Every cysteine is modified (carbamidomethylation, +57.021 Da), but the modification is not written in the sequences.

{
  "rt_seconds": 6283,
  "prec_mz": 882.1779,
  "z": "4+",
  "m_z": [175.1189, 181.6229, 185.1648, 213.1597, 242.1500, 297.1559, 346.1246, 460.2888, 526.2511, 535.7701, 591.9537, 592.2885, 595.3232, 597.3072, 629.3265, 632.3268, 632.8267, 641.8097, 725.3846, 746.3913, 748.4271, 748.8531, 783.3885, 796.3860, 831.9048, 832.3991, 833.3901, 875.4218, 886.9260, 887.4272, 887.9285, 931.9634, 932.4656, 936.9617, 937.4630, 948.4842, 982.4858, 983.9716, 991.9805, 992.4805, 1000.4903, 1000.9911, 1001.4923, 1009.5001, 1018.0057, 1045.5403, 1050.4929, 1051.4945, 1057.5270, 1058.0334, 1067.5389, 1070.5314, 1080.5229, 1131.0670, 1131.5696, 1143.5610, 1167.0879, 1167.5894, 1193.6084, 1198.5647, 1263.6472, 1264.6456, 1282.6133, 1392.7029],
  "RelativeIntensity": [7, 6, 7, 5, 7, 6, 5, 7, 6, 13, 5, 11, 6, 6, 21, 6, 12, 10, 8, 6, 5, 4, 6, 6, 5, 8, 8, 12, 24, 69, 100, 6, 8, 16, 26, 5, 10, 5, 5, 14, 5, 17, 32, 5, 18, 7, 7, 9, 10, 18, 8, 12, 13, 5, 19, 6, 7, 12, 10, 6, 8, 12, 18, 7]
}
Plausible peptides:
#1 NNSQIHMPGVGDFVVSDVSFLPDPCALPEQQK [60%]
#2 another sequence or form [40%]
Neutral mass: 3524.682 Da
Ion assignments: 535.7701 = y9 2+, 629.3265 = y5, 641.8097 = y11 2+, 725.3846 = y6-NH3, 748.8531 = b14 2+, 833.3901 = b16-NH3 2+, 1070.5314 = y9, 1282.6133 = y11

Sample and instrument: Sample source (organism): Cricetulus griseus. The sample: strain: CHO-K1GS (non-antibody producing); material: cell pellet; medium: CD FortiCHO with 4 mM L-glutamine; treatment: cycloheximide before harvest; dose: 100 µg/ml for 5 min; time: 96 h (exponential phase). Cleavage enzyme: trypsin. The spectra come from Orbitrap Eclipse, and fragmentation was by HCD.